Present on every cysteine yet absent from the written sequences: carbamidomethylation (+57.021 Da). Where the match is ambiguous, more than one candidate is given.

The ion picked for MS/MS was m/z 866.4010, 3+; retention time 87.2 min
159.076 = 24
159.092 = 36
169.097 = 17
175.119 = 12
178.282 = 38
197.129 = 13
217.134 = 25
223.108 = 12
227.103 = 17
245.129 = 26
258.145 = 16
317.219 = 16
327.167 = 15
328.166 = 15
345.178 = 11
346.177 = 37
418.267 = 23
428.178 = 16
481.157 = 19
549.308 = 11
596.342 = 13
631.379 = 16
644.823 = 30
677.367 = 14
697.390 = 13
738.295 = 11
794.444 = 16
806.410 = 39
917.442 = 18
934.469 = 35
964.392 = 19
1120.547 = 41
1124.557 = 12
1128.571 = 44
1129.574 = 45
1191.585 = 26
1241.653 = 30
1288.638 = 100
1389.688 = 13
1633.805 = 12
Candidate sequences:
  SAVSYDDPEPFTPAWQEQMTGIK | confident
Molecular formula: C116H169N27O39S
Share of listed intensity explained: 71%
Bonds covered: 15 of 22
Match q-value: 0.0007
Stretches of unproven order: S1-A2, Y5-D7, P8-E9, P10-F11, G21-K23
Peak annotations:
| m/z | ion |
|---|---|
| 317.219 | y3+ +GIK |
| 418.267 | y4+ +T |
| 549.308 | y5+ +M |
| 677.367 | y6+ +Q |
| 806.410 | y7+ +E |
| 934.469 | y8+ +Q |
| 1120.547 | y9+ +W |
| 1191.585 | y10+ +A |
| 1288.638 | y11+ +P |
| 644.823 | y11++ |
| 1389.688 | y12+ +T |
| 1633.805 | y14+ +PF |
| 159.076 | b2+ +SA |
| 258.145 | b3+ +V |
| 345.178 | b4+ +S |
| 738.295 | b7+ +YDD |
| 964.392 | b9+ +PE |
| 917.442 | y8-NH3+ |
| 327.167 | b4-H2O+ |
| 169.097 | internal-PA |
| 217.134 | internal-PF-CO |
| 227.103 | internal-PE |
| 245.129 | internal-PF |
| 328.166 | internal-PFT-H2O |
| 346.177 | internal-PFT |
| 481.157 | internal-SYDD |
| 159.092 | W immonium |

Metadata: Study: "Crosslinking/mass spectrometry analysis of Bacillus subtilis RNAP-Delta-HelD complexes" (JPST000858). Crosslinking mass spectrometry was used to probe how binding of the delta subunit and HelD reshapes Bacillus subtilis RNA polymerase. RNAP purified from a helD/rpoE deletion strain was assembled alone, with delta, with HelD, or with both. Each complex was crosslinked with sulfo-SDA and analysed unfractionated and as size-exclusion fractions enriched for crosslinked peptides. Sample details: organism: Bacillus subtilis; material: purified RNA polymerase complex; genotype: RNAP from helD and rpoE (delta) deletion strain; treatment: delta added; extract: unfractionated digest (10%). Digestion enzyme: trypsin. Instrument = Orbitrap Fusion Lumos.